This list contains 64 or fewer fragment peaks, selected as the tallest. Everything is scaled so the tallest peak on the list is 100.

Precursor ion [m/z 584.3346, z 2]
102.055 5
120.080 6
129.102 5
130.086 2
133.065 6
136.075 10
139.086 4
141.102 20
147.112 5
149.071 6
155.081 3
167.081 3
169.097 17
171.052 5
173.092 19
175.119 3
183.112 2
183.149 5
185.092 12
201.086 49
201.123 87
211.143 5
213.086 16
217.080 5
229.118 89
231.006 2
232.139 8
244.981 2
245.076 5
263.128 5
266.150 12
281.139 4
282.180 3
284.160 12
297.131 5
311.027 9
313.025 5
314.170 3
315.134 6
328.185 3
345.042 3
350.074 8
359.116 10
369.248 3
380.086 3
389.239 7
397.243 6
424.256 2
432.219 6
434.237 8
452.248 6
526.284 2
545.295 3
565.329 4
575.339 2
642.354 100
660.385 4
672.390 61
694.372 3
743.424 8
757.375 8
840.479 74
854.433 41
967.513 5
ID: DLVPAPSVIEK
Reliability: 99%
Formula: C53H90N12O17 | Mass error: -0.0 ppm | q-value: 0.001 | Source protein: Cytochrome c oxidase subunit 6, mitochondrial (DASC09_018970, A0AAV5QIE4) | Location: 73-83 | Termini: one end was not made by the enzyme | Order not shown by the fragments: D1-L2, S7-V8, I9-E10
Assigned peaks: imm(E) 102.055 | y1-H2O 129.102 | y1-NH3 130.086 | y1 147.112 | a2 201.123 | b2 229.118 | internal PAP 266.150 | internal PSV 284.160 | b3 328.185 | y3 389.239 | internal PSVI 397.243 | internal PAPSV 452.248 | internal PSVIE 526.284 | internal PAPSVI 565.329 | y5 575.339 | y6 672.390 | y7 743.424 | y8 840.479

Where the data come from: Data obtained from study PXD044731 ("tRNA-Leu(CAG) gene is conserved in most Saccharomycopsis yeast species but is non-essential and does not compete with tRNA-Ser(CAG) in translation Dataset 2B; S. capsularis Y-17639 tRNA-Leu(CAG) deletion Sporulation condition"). The sample under study is from Saccharomycopsis capsularis. Sample details: strain: NRRL Y-17639; genotype: tRNA-Leu(CAG) deletion; material: cells; treatment: sporulation condition; medium: YM agar; time: 24 days at 25 °C. The sample was digested using trypsin. MS used: Q Exactive. Fragment peaks have been charge-reduced to 1+ wherever their charge could be determined.